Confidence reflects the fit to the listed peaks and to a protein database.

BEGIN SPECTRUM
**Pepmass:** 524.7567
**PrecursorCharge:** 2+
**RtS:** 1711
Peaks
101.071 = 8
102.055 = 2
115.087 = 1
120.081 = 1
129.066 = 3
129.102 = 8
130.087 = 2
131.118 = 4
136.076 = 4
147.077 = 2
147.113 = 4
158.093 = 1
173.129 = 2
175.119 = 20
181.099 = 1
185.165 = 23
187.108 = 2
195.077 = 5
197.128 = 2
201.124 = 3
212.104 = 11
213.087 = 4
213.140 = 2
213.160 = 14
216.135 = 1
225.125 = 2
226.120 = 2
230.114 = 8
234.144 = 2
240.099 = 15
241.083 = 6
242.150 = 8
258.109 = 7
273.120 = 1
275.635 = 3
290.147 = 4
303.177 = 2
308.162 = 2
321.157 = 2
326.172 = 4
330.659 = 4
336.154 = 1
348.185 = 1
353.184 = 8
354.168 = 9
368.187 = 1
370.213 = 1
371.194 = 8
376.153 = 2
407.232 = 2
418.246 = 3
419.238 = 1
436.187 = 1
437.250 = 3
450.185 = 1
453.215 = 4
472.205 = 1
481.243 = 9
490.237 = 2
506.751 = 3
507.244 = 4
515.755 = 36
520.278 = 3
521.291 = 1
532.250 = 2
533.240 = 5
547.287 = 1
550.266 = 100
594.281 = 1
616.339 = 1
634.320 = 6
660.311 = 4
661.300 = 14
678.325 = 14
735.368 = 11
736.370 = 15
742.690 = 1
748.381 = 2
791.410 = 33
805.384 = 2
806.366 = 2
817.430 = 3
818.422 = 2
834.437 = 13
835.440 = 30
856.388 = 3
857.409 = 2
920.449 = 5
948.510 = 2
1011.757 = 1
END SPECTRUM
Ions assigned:
| m/z | ion |
|---|---|
| 175.119 | y1 +R |
| 290.147 | y2 +D |
| 453.215 | y3 +Y |
| 550.266 | y4 +P |
| 275.635 | y4++ |
| 678.325 | y5 +Q |
| 791.410 | y6 +L |
| 920.449 | y7 +E |
| 258.109 | b2 +QE |
| 371.194 | b3 +L |
| 158.093 | y1-NH3 |
| 273.120 | y2-NH3 |
| 436.187 | y3-NH3 |
| 532.250 | y4-H2O |
| 533.240 | y4-NH3 |
| 660.311 | y5-H2O |
| 661.300 | y5-NH3 |
| 330.659 | y5-H2O++ |
| 240.099 | b2-H2O |
| 241.083 | b2-NH3 |
| 353.184 | b3-H2O |
| 354.168 | b3-NH3 |
| 481.243 | b4-H2O |
| 856.388 | b7-H2O |
| 101.071 | a1 |
| 230.114 | a2 |
| 515.755 | p-H2O++ |
| 226.120 | internal QP |
| 242.150 | internal LQ |
| 376.153 | internal PYD |
| 102.055 | immonium E |
| 136.076 | immonium Y |
Top candidate: QELQPYDR
Estimated probability: 0.99
PTMs: none
Elemental formula: C45H69N13O16
Share of listed intensity explained: 60%
Backbone bonds with an ion: 7 of 7
Precursor neutral mass: 1047.499 Da
Residues whose order the peaks leave open: none
Probably co-isolated: VIVTSESGVR, charge 2, m/z 523.80; its peaks: b2 213.160, y4 418.246, y5 547.287, y6 634.320, y7 735.368, y8 834.437

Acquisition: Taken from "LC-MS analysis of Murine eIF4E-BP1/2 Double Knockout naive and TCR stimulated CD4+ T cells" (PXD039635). The sample was sourced from Mus musculus. Proteomes of naive CD4+ T cells from eIF4E-BP1/2 double knockout and wild type mice are compared before and after 48 h TCR stimulation. The design tests the effect of loss of the eIF4E-binding proteins and of T cell stimulation. Sorted naive CD4+ T cells lysed in RIPA, run into a stacking gel band, reduced, alkylated, trypsin digested; nanoLC (C18, 3 h gradient) on Orbitrap Fusion, HCD. The sample: material: CD4+ T cells. Cleavage enzyme: trypsin. Acquired on Orbitrap Fusion.